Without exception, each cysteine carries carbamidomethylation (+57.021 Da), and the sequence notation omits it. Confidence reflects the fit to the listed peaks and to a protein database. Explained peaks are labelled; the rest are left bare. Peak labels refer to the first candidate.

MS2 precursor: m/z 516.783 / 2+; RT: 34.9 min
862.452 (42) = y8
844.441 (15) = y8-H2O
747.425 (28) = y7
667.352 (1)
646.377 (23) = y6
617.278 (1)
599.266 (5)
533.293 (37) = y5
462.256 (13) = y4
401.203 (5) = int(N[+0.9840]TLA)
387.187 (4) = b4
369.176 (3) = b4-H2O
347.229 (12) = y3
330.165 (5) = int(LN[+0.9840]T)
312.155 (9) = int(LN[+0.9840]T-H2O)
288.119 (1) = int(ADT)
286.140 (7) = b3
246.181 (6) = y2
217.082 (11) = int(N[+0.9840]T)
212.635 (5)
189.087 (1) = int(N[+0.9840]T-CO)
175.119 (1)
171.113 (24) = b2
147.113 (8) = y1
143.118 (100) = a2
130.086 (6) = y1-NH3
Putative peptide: GLN[+0.9840]TLADTVK
Match confidence: almost certain, 99%
Other possibilities: none in contention
Modifications: deamidation on N3; Monoisotopic mass: 1031.5499 Da; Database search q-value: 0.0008; Order not fixed by the main ion series: G1-L2

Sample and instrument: Proteolysis: trypsin. The measurements were made on Q Exactive HF.